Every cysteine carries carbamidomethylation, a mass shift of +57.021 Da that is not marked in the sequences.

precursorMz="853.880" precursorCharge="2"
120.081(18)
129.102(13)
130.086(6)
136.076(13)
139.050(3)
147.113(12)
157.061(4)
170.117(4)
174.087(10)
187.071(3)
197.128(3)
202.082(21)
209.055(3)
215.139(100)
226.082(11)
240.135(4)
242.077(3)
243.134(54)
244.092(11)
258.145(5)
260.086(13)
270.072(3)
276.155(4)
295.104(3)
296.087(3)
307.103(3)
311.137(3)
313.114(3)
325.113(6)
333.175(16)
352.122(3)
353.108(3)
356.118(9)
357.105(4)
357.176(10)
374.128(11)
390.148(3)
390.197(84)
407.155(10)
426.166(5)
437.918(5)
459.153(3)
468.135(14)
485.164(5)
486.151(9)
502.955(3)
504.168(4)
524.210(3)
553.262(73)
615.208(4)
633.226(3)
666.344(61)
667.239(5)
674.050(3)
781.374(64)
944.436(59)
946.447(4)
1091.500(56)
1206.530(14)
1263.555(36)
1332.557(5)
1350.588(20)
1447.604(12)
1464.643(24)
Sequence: IQ[+0.9840]NSGDFYDLYGGEK
Match probability: 0.99
Calculated mass: 1705.7471 Da
Cleavages seen: 13 of 14
Measured neutral mass: 1705.745 Da
Identified fragments:
  147.113 y1
  276.155 y2
  333.175 y3
  390.197 y4
  553.262 y5
  666.344 y6
  781.374 y7
  944.436 y8
  1091.500 y9
  1206.530 y10
  1263.555 y11
  1350.588 y12
  243.134 b2
  357.176 b3
  129.102 y1-H2O
  130.086 y1-NH3
  258.145 y2-H2O
  1447.604 y13-NH3
  215.139 a2
  174.087 int NS-CO
  187.071 int GE
  202.082 int NS
  242.077 int SGD-H2O
  244.092 int Q[+0.9840]N
  260.086 int SGD
  311.137 int FY
  374.128 int NSGD
  407.155 int SGDF
  426.166 int DFY
  120.081 F immonium
  136.076 Y immonium

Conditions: The specimen is from Homo sapiens. Peptides were generated by digestion with trypsin. The fragmentation method was HCD.